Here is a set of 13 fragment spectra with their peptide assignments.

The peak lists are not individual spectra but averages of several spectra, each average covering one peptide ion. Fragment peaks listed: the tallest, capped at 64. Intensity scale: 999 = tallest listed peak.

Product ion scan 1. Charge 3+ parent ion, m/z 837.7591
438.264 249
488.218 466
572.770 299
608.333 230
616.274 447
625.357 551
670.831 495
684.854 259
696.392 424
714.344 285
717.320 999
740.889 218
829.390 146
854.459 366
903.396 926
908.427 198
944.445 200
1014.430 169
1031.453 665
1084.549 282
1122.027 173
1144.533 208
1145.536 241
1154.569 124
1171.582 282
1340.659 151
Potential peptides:
1) GIVQNLASATESPVLQWTQGHQF: 99%
PTMs: none
Explained peaks:
y6+ 717.320
y7+ 903.396
y8+ 1031.453
b6+ 625.357
y11++ 670.831
y4+ 488.218
y5+ 616.274
b7+ 696.392
b9+ 854.459
y9++ 572.770
y12++ 714.344
b11+ 1084.549
b12+ 1171.582
PVLQ internal 438.264
y9+ iso1 1145.536
b6-NH3+ 608.333
y9+ 1144.533
y16++ 908.427
y8-NH3+ 1014.430
y11+ 1340.659
y14++ 829.390

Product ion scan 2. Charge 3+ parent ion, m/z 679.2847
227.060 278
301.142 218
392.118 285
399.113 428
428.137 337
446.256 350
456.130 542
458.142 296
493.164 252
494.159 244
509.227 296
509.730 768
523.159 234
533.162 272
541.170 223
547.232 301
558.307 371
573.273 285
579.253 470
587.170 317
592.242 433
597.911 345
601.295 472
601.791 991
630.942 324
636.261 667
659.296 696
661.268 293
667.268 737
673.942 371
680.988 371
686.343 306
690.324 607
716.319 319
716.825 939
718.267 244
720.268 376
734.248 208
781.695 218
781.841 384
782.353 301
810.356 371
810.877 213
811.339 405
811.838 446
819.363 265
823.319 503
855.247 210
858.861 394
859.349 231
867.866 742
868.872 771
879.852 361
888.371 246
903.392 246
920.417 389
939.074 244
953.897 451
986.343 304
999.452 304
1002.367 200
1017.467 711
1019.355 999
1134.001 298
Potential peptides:
1) EN[Deamidated]GN[Deamidated]GMNDGKPTEEDVEAK: 99%
PTMs: deamidation on N2 and deamidation on N4
Explained peaks:
b10+ 1019.355
y11++ 601.791
y16++ 867.866
y9+ 1017.467
y12++ 659.296
y18+++ 636.261
y6+ 690.324
b5-H2O+ 456.130
y18++ 953.897
b4-H2O+ 399.113
y16-H2O++ 858.861
y8+ 920.417
y14++ 781.841
y15++ 810.356
y4+ 446.256
y13++ 716.319
b6-H2O+ 587.170
y9-H2O+ 999.452
y14++ iso1 782.353
y9++ 509.227
y10++ 573.273
b2-H2O+ 227.060
y7+ 819.363
y8-NH3+ 903.392
y16-NH3++ 859.349
DGK internal 301.142
b10-NH3+ 1002.367

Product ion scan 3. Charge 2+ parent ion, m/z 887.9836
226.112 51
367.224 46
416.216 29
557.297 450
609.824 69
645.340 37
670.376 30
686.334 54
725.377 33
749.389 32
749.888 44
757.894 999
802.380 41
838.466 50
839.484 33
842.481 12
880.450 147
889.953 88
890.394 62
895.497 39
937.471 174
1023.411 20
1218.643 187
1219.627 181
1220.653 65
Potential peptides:
1) FIPQAPALGPPVHTSSR: 90%
PTMs: none
Explained peaks:
y15++ 757.894
b5+ 557.297
y12+ 1218.643
y12+ iso1 1219.627
y9+ 937.471
y8+ 880.450
y12++ 609.824
PQ internal 226.112
b8+ 838.466
y15-NH3++ iso1 749.888
b9+ 895.497
y13++ 645.340
b7+ 725.377
y15-NH3++ 749.389

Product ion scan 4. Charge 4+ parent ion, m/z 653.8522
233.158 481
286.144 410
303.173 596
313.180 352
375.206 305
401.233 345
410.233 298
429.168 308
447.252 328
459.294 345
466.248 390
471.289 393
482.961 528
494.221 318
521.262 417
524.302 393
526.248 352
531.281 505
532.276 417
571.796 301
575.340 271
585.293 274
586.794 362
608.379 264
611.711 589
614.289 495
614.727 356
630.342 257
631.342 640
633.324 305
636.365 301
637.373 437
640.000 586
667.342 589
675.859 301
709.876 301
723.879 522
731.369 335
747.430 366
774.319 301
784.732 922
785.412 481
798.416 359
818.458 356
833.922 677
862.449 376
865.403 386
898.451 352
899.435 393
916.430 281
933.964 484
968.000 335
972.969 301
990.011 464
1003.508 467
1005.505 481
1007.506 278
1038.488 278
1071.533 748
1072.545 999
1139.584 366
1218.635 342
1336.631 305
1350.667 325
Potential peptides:
1) FIPIYLAQGILQHDPFEVLDQR: 90%
PTMs: none
Explained peaks:
y20+++ 784.732
y18++ 1071.533
y14++ 833.922
y2+ 303.173
y4+ 531.281
a2+ 233.158
y8+ 1003.508
y17++ 990.011
y2-NH3+ 286.144
b4+ 471.289
b6+ 747.430
b7+ 818.458
LAQ internal 313.180
LQHD internal 494.221
y5+ 630.342

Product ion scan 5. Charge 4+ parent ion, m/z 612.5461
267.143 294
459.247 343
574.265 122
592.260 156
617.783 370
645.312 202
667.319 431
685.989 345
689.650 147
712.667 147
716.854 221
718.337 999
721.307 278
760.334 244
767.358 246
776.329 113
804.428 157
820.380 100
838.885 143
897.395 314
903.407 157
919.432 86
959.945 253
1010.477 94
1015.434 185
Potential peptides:
1) FFPHLEDEVVSHLHDGEPGGTK: 99%
PTMs: none
Explained peaks:
y20+++ 718.337
y13++ 667.319
y12++ 617.783
y19+++ 685.989
y5+ 459.247
y9+ 897.395
a2+ 267.143
PHLEDE internal 721.307
y18++ 959.945
y21+++ 767.358
y8+ 760.334
y14++ 716.854
y7+ 645.312
b8+ 1015.434
y17++ 903.407
PHLED internal 592.260
y16++ 838.885
y11++ 574.265
y10+ 1010.477

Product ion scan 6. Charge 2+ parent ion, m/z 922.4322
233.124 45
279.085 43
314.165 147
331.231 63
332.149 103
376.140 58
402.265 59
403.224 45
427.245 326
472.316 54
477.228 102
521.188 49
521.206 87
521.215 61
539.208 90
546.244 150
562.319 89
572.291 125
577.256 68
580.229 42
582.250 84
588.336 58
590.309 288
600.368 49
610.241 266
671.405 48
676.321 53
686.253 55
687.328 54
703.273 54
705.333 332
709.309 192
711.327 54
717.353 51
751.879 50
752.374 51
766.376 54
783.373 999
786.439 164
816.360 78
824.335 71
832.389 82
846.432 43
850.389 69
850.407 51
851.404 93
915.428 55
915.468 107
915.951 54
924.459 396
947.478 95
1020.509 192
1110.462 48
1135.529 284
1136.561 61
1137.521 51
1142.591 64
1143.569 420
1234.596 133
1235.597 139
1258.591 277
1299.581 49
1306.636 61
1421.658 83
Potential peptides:
1) DYPYAVDGLDM[Oxidation]WAAIK: 95%
PTMs: oxidation on M11
Explained peaks:
y14++ 783.373
y10+ 1135.529
b5+ 610.241
b6+ 709.309
y9+ 1020.509
PYAVD internal 546.244
y11+ iso1 1235.597
y11+ 1234.596
b4+ 539.208
b4-H2O+ 521.206
a5+ 582.250
y7-H2O+ 832.389
b7+ 824.335
y3+ 331.231
y4+ 402.265
y5+ 588.336
b3+ 376.140
y7+ 850.407

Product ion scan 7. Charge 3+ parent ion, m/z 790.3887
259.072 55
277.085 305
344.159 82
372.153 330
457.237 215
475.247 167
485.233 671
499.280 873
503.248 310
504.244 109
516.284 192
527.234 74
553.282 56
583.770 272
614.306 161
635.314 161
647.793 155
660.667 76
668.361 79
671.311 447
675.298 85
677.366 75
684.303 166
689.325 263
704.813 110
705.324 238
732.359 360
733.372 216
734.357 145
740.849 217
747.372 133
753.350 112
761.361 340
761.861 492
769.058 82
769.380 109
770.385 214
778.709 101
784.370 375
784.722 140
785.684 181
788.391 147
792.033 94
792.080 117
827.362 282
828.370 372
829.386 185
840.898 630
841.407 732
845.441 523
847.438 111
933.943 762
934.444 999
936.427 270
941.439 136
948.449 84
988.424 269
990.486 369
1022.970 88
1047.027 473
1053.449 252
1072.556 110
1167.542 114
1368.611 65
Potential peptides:
1) EM[Oxidation]LLWVTLHEIC[Carbamidomethyl]VDDPPTGK: 99%
PTMs: oxidation on M2 and carbamidomethylation on C12
Explained peaks:
y16++ iso1 934.444
y5+ 499.280
y16++ 933.943
y15++ iso1 841.407
b4-H2O+ 485.233
y15++ 840.898
y18++ 1047.027
b5-H2O+ 671.311
precursor-H2O+++ 784.370
y17++ 990.486
b3-H2O+ 372.153
b4+ 503.248
b2+ 277.085
y9+ 988.424
b5+ 689.325
y13++ 740.849
b6-H2O+ 770.385
a4+ 475.247
y12++ 684.303
y6+ 614.306
b6+ 788.391
y19+++ 747.372
b4+ iso1 504.244
y12-H2O++ 675.298
y17+++ 660.667
b2-H2O+ 259.072

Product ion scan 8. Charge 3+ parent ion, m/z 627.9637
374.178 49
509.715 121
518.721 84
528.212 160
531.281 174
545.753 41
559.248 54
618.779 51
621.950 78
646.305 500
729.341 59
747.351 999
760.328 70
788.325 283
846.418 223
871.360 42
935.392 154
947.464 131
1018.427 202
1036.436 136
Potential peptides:
1) FDHGAPYFTVTN[Deamidated]GEVAR: 90%
PTMs: deamidation on N12
Explained peaks:
y7+ 747.351
y6+ 646.305
b7+ 788.325
y8+ 846.418
b9-H2O+ 1018.427
y5+ 531.281
b5+ 528.212
b8+ 935.392
b9+ 1036.436
y9+ 947.464
b9-H2O++ 509.715
b9++ 518.721
precursor-H2O+++ 621.950
a7+ 760.328
y7-H2O+ 729.341
b10-H2O++ 559.248
b11++ 618.779
y7++ 374.178

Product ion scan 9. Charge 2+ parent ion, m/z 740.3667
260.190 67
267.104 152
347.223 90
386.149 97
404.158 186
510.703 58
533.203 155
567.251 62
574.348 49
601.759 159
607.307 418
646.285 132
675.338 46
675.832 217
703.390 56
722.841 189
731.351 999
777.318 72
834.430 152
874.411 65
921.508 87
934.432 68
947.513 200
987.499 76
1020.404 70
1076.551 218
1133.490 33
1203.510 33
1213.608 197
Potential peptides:
1) EHHEIMENLSIK: 99%
PTMs: none
Explained peaks:
precursor-H2O++ 731.351
y10++ 607.307
y9+ 1076.551
y11++ 675.832
y8+ 947.513
y10+ 1213.608
b3+ 404.158
b10-H2O++ 601.759
b4+ 533.203
y7+ 834.430
b2+ 267.104
b5+ 646.285
b3-H2O+ 386.149
y3+ 347.223
b6+ 777.318
b8+ 1020.404
y2+ 260.190
b9++ 567.251
b8++ 510.703
y6+ 703.390
y5+ 574.348
b9+ 1133.490

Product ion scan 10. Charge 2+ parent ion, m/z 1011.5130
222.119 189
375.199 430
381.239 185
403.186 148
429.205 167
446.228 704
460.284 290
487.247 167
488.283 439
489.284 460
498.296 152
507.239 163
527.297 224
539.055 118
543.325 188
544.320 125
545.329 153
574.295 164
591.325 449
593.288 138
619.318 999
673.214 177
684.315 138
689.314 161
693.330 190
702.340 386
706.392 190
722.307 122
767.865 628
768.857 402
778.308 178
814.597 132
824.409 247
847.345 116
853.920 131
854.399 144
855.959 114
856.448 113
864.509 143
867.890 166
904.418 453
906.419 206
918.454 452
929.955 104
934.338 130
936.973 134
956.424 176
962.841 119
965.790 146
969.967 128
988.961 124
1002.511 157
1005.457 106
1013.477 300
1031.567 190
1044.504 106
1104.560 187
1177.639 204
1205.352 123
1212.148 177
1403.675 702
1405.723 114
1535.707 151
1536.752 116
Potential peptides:
1) GLFGIMPGMSLPDLFPSSR: 99%
PTMs: none
Explained peaks:
b6+ 619.318
y4+ 446.228
y13+ 1403.675
y14++ 767.865
b9+ 904.418
y8+ 918.454
a6+ 591.325
b5+ 488.283
b4+ 375.199
y13++ 702.340
a5+ 460.284
y15++ 824.409
y13-H2O++ 693.330
y6+ 706.392
y9+ 1031.567
b11+ 1104.560
y4-NH3+ 429.205
precursor-H2O++ 1002.511
y5+ 593.288

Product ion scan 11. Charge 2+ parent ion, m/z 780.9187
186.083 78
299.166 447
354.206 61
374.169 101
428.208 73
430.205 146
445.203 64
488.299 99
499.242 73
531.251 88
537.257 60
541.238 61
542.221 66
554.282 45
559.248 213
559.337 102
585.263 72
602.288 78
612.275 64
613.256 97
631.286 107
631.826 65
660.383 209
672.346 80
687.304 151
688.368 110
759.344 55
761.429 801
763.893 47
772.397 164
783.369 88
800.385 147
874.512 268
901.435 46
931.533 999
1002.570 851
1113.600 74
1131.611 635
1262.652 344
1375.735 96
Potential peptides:
1) GQLMEAGITTADILK: 99%
PTMs: none
Explained peaks:
y9+ 931.533
y10+ 1002.570
y7+ 761.429
y11+ 1131.611
b3+ 299.166
y12+ 1262.652
y8+ 874.512
b5+ 559.248
y6+ 660.383
precursor-NH3++ 772.397
b7+ 687.304
b8+ 800.385
b4+ 430.205
y13++ 688.368
y5+ 559.337
LME internal 374.169
y4+ 488.299
b6-NH3+ 613.256
y13+ 1375.735
a5+ 531.251
b2+ 186.083
y11-H2O+ 1113.600
b5-NH3+ 542.221
y12++ 631.826
b6-H2O+ 612.275
LMEA internal 445.203
b5-H2O+ 541.238
b9+ 901.435

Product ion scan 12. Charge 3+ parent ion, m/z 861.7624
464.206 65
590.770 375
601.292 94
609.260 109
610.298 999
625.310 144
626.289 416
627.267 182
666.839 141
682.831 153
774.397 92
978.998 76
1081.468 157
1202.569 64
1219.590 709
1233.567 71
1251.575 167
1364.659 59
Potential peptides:
1) FSAASYPDLEVAIPSNFQQNTGVK: 90%
PTMs: none
Explained peaks:
y11++ 610.298
y11+ 1219.590
b6+ 627.267
b12+ 1251.575
b10+ 1081.468
PDLEVA internal 625.310
y12++ 666.839
b6-H2O+ 609.260
y11-H2O++ 601.292
y7+ 774.397
y18++ 978.998
b12-H2O+ 1233.567
b5+ 464.206
y11-NH3+ 1202.569
b13+ 1364.659

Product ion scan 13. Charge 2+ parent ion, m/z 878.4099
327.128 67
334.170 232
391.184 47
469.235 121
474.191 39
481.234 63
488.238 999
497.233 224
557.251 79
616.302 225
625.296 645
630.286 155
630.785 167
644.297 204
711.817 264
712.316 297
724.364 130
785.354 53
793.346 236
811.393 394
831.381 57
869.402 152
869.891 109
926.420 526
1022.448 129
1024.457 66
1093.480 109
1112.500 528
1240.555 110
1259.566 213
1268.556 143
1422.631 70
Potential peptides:
1) GLYYFWDSVHPSER: 99%
PTMs: none
Explained peaks:
y4+ 488.238
y5+ 625.296
y9+ 1112.500
y8+ 926.420
y7+ 811.393
y11++ iso1 712.316
y11++ 711.817
y12++ 793.346
b3+ 334.170
a5+ 616.302
b4+ 497.233
y10+ 1259.566
b5+ 644.297
y10++ iso1 630.785
y10++ 630.286
precursor-H2O++ 869.402
b10+ 1268.556
y6+ 724.364
a4+ 469.235
a10+ 1240.555
precursor-NH3++ 869.891
y11+ 1422.631
YY internal 327.128
y3+ 391.184
YYF internal 474.191

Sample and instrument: The origin of the sample is Zea mays. Precursor fragmentation: CID.